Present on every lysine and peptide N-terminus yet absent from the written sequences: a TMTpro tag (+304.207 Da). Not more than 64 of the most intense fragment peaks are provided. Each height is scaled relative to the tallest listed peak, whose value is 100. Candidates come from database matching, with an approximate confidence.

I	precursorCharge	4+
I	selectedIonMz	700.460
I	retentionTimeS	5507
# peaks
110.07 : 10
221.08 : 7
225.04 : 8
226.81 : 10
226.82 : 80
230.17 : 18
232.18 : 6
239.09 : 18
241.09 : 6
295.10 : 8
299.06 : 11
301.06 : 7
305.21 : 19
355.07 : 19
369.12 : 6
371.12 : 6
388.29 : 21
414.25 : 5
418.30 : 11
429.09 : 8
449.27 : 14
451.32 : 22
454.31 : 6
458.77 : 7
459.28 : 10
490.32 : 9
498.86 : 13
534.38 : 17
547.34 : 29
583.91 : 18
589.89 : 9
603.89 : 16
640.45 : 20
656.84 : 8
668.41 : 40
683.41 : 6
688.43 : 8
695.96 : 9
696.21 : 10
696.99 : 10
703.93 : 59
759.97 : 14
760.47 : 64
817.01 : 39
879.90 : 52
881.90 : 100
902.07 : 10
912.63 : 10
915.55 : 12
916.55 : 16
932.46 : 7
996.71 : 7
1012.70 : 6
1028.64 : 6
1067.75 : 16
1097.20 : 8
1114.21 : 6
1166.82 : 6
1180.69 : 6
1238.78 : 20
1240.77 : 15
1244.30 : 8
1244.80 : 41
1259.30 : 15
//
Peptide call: LKENLEALLVALKK, confident, 99%
Formula: C105[13C]28H232N22[15N]8O32; Share of listed intensity explained: 40%; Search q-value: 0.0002; Neutral mass: 2797.811 Da
Peak identities:
451.32 y1
996.71 y3
498.86 y3 2+
1067.75 y4
534.38 y4 2+
1166.82 y5
583.91 y5 2+
640.45 y6 2+
696.99 y7 2+
418.30 b1
490.32 b3 2+
547.34 b4 2+
603.89 b5 2+
668.41 b6 2+
703.93 b7 2+
760.47 b8 2+
817.01 b9 2+
902.07 b11 2+
695.96 precursor-H2O 4+
696.21 precursor-NH3 4+
305.21 cleaved tag

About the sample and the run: The digest was prepared with trypsin. MS/MS acquired on Orbitrap Fusion Lumos.